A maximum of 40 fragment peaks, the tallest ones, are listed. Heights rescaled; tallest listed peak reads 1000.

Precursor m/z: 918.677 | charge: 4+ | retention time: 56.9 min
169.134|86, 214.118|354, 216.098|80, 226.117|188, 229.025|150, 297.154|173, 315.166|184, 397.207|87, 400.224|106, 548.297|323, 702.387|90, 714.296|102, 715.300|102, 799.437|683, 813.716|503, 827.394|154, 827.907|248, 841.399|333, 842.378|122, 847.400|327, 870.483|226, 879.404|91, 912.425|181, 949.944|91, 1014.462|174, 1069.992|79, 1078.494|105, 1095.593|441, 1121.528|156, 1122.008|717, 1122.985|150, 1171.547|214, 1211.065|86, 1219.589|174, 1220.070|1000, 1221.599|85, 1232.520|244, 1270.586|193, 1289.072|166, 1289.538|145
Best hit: SPSSTAHSYGHSPTTANYGSQTEDLPQAPSGLAAAGR (0.60)
Measured neutral mass: 3670.679 Da
Peak assignments: 799.437 -> y9, 1095.593 -> y12, 214.118 -> int. AAA, 548.297 -> y12^2+, 1232.520 -> b24^2+, 870.483 -> y10, 297.154 -> int. PQA, 1289.072 -> b25^2+, 842.378 -> b17^2+, 400.224 -> y9^2+, 702.387 -> y8

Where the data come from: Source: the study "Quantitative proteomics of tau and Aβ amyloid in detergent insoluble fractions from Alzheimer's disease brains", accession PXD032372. This sample is of Homo sapiens origin. Proteins were subjected to digestion with trypsin. Instrument: Orbitrap Eclipse, HCD.